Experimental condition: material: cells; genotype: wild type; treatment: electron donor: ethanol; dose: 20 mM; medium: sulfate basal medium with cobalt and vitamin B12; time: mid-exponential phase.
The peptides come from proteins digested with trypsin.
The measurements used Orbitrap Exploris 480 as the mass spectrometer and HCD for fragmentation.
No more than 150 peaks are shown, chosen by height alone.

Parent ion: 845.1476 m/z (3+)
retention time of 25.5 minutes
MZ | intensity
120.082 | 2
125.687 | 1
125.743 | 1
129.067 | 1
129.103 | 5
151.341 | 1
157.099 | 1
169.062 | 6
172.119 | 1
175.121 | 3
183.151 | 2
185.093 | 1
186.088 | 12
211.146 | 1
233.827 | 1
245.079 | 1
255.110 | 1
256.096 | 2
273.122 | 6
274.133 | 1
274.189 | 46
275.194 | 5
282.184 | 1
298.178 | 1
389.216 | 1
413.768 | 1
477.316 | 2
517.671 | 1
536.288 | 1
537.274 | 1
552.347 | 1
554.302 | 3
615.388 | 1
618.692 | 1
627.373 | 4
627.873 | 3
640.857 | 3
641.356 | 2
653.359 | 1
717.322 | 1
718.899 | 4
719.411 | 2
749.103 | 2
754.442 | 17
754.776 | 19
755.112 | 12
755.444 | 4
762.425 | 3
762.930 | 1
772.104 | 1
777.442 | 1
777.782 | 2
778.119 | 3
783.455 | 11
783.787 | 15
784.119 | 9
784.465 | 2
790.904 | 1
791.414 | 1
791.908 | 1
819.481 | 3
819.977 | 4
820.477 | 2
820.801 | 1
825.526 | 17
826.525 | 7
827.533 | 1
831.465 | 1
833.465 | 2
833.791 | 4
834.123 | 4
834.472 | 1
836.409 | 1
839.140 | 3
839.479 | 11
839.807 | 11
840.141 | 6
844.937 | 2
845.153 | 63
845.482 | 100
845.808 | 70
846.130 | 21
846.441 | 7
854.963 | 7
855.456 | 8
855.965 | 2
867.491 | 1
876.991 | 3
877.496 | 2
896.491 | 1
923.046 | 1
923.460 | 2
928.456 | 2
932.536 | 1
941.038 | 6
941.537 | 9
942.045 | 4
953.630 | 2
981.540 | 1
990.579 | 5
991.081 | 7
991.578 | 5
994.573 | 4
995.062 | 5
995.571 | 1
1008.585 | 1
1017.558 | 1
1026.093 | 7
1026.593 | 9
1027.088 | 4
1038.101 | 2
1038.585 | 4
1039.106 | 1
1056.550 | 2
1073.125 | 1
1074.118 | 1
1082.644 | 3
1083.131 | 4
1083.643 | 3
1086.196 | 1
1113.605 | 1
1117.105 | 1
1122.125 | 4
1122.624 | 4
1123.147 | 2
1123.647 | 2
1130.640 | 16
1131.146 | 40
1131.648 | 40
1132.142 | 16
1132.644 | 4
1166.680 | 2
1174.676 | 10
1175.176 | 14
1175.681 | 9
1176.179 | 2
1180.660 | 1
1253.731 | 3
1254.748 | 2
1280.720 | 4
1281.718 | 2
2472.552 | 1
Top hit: GQSPLAVKDRLDNGEKPLLLDVR
Confidence: 99%
Modified residues: none | Chemical formula: C110H189N33O35 | Monoisotopic mass: 2532.4024 Da | Explained intensity: 76% | Backbone bonds with an ion: 15 of 22 | From protein: Pyridine nucleotide-disulfide oxidoreductase (C3Y92_12115, A0A4P6HL50) | Measured neutral mass: 2532.421 Da
Explained peaks:
  845.482 precursor(3+) 13C
  845.153 precursor(3+)
  274.189 y2
  1131.146 y20(2+)
  1131.648 y20(2+) 13C
  754.776 y20(3+) 13C
  754.442 y20(3+)
  825.526 y7
  1132.142 y20(2+) 13C2
  1130.640 b21(2+)
  783.787 y21(3+) 13C
  1175.176 y21(2+) 13C
  186.088 b2
  755.112 y20(3+) 13C2
  783.455 y21(3+)
  839.807 precursor-17(3+) 13C
  839.479 precursor-17(3+)
  1174.676 y21(2+)
  784.119 y21(3+) 13C2
  1175.681 y21(2+) 13C2
  1026.593 y18(2+) 13C
  941.537 y16(2+) 13C
  854.963 b16(2+)
  826.525 y7 13C
  1026.093 y18(2+)
  991.081 y17(2+) 13C
  840.141 precursor-17(3+) 13C2
  273.122 b3
  941.038 y16(2+)
  169.062 b2-17
  275.194 y2 13C
  990.579 y17(2+)
  991.578 y17(2+) 13C2
  1122.125 b21-17(2+)
  1027.088 y18(2+) 13C2
  1122.624 b21-17(2+) 13C
  755.444 y20(3+) 13C3
  1132.644 y20(2+) 13C3
  627.373 y11(2+)
  1280.720 b12
  942.045 y16(2+) 13C2
  819.977 y14(2+) 13C
  839.140 precursor-18(3+)
  819.481 y14(2+)
  1082.644 y9
  1083.643 y9 13C
  627.873 y11(2+) 13C
  175.121 y1
  1253.731 y11
  640.857 b12(2+)
  554.302 b6
  876.991 y15(2+)
  477.316 y8(2+)
  877.496 y15(2+) 13C
  820.477 y14(2+) 13C2
  1176.179 y21(2+) 13C3
  641.356 b12(2+) 13C
  953.630 y8
  1281.718 b12 13C
  256.096 b3-17
  183.151 int. PL-28
  790.904 b15(2+)
  1017.558 y18-17(2+)
  1074.118 y19-17(2+)
  615.388 y5
  211.146 int. PL
  282.184 int. PLA
  552.347 int. PLLLD
  827.533 y7 13C2
  298.178 int. SPL
  896.491 b9
  157.099 int. SP-28
  932.536 y16-17(2+)
  1073.125 b20(2+)
  255.110 b3-18
  537.274 b6-17
  185.093 int. SP
  653.359 b7
  536.288 b6-18
  389.216 y3